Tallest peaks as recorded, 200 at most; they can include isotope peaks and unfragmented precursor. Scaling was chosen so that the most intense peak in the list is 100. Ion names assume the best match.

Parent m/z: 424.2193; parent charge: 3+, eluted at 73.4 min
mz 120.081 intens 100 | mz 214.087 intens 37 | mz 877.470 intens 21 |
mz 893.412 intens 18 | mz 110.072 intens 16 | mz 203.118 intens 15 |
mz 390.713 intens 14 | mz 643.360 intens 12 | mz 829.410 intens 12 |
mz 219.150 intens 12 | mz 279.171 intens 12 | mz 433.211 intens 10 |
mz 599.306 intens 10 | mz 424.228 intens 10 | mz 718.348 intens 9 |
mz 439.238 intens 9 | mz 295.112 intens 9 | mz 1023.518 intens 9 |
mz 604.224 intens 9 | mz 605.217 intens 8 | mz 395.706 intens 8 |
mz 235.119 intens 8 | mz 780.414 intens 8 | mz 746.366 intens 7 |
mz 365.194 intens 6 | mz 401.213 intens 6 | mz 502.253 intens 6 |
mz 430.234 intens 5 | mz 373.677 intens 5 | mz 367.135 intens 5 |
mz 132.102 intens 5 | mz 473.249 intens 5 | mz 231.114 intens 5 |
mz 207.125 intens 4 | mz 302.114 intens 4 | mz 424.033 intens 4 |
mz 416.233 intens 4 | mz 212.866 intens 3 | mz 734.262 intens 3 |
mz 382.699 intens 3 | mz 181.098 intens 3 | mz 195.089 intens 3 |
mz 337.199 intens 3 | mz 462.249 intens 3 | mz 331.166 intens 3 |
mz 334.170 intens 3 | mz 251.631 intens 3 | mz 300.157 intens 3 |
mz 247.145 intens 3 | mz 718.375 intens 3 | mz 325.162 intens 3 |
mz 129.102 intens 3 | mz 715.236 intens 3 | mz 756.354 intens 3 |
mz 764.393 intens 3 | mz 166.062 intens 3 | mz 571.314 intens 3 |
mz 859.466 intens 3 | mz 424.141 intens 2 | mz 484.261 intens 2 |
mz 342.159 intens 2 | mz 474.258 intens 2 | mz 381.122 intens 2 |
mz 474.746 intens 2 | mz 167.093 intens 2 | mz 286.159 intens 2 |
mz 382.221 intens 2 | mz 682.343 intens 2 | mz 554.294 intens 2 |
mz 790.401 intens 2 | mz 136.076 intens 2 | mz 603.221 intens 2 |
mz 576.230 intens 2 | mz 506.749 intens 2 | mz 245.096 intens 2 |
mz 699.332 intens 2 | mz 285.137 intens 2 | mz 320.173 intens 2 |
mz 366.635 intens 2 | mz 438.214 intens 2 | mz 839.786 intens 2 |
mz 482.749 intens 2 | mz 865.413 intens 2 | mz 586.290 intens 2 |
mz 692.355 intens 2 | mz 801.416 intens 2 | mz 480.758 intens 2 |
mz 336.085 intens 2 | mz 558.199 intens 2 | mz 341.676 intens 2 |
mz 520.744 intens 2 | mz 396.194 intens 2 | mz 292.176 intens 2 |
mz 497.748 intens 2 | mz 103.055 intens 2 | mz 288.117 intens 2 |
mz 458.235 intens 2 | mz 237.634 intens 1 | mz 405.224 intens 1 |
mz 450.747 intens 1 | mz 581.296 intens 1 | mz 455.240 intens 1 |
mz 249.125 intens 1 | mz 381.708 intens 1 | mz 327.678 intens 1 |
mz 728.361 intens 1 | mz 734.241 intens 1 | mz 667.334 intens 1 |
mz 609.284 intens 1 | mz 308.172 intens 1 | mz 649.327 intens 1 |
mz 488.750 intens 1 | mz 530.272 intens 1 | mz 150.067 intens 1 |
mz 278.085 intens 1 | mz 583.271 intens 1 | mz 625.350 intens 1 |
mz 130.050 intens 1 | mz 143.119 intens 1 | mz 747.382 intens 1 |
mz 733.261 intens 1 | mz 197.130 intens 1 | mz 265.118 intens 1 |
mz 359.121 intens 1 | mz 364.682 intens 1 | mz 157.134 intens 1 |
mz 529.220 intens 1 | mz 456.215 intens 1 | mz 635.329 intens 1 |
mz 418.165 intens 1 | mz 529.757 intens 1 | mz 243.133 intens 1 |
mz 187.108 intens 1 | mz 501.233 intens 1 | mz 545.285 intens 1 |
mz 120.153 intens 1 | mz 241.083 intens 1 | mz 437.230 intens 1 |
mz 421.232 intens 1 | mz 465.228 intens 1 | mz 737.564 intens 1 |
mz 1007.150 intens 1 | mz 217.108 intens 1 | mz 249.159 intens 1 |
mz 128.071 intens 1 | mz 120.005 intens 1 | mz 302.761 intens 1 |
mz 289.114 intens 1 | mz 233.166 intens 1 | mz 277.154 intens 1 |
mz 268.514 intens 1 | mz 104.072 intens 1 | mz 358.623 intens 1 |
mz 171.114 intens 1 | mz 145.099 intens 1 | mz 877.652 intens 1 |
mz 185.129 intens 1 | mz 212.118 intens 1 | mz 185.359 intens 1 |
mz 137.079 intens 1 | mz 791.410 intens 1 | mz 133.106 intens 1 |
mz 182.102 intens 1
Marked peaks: y1+ = 132.102 | y2+ = 279.171 | y3+ = 416.233 | y4+ = 473.249 | y6+ = 643.360 | y7+ = 780.414 | y7++ = 390.713 | y8+ = 877.470 | y8++ = 439.238 | y10++ = 586.290 | b2+ = 247.145 | y4-H2O+ = 455.240 | y10-CH4SO++ = 554.294 | a2+ = 219.150 | int. HGL = 308.172 | int. GHF = 342.159 | int. HGLG = 365.194 | int. PHGL = 405.224 | int. PHGLG = 462.249 | int. FM[Oxidation]PH = 529.220 | int. PHGLGH = 599.306 | imm H = 110.072 | imm F = 120.081 | y1+ M+1 = 133.106
Call: VFM[Oxidation]PHGLGHFL
Estimated confidence: confident, 99%
Modified residues: oxidation on M3; Chemical formula: C61H87N15O13S; Monoisotopic mass: 1269.6328 Da; Share of listed intensity explained: 39%; Cleavages seen: 9 of 10; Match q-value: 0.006; From protein: Xaa-Pro dipeptidase (PEPD, P12955); Position in protein: 362-372; Protein's organism: Homo sapiens; Observed mass: 1269.636 Da

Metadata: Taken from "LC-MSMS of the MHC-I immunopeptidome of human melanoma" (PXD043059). The sample was taken from Homo sapiens. Enzyme: none (no digestion step). The instrument was orbitrap.